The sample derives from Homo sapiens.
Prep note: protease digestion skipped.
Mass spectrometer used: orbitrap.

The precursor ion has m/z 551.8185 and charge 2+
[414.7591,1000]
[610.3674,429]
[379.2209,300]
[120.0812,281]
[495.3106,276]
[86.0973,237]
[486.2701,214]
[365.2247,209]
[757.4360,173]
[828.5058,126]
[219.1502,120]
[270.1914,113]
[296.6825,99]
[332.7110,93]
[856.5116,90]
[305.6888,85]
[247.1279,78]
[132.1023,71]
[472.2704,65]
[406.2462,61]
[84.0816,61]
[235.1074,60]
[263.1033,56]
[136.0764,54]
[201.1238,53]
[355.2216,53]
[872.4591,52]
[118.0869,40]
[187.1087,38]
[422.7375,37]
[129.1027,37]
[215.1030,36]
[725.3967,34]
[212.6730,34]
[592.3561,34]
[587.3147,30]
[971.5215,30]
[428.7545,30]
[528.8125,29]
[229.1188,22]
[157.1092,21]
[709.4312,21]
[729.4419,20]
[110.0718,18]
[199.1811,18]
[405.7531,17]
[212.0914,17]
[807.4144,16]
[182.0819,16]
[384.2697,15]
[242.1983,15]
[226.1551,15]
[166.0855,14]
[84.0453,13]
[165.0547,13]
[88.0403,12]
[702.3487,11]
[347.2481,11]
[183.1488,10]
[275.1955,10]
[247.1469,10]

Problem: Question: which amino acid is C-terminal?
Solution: L/I, leucine or isoleucine.

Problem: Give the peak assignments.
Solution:
- y1, 132.1023
- y2, 247.1279
- b2, 270.1914
- b5, 610.3674
- b5++, 305.6888
- b6, 757.4360
- b6++, 379.2209
- b7, 856.5116
- b7++, 428.7545
- b8, 971.5215
- b8++, 486.2701
- y2-H2O, 229.1188
- b5-H2O, 592.3561
- b5-H2O++, 296.6825
- a2, 242.1983
- a6, 729.4419
- a7, 828.5058
- int. VD-CO, 187.1087
- int. VD, 215.1030
- int. PK, 226.1551
- int. DF-CO, 235.1074
- int. DF, 263.1033
- int. PKDFV, 587.3147
- int. PKDFVD, 702.3487
- Imm-K-NH3, 84.0816
- Imm-L/I, 86.0973
- Imm-D, 88.0403
- Imm-F, 120.0812

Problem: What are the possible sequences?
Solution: RLPKDFVDL
Assignment confidence: almost certain, 99%
Could also be: none

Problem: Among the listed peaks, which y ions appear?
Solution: y1 and y2.

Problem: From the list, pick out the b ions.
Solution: b2, b5, b6, b7 and b8.

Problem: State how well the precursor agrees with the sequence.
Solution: The mass error is +3.8 ppm, as the calculated m/z is 551.8164.

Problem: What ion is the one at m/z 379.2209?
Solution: The annotation at m/z 379.2209 is b6++, which stands for the first 6 residues (RLPKDF), charge 2+.